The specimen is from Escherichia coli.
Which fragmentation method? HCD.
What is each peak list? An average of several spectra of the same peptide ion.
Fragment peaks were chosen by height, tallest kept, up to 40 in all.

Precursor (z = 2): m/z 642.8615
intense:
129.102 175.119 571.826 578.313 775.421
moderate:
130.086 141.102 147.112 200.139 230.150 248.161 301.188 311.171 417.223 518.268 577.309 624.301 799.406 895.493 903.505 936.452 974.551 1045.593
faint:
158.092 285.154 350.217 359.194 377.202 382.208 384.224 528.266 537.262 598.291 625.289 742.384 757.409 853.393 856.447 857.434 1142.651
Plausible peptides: {"AAPAAKPTTVETK": 0.99}
Modified residues: none; Elemental formula: C56H97N15O19; Theoretical neutral mass: 1283.7085 Da; Bonds covered: 9 of 12; Order not fixed by the main ion series: P7-T8, T9-V10
What each peak is: 129.102 (y1-H2O); 130.086 (y1-NH3); 147.112 (y1); 230.150 (y2-H2O); 248.161 (y2); 311.171 (b4); 359.194 (y3-H2O); 377.202 (y3); 382.208 (b5); 528.266 (internal PTTVE); 571.826 (y11++); 577.309 (y5); 757.409 (y7-H2O); 775.421 (y7); 903.505 (y8); 974.551 (y9); 1045.593 (y10); 1142.651 (y11)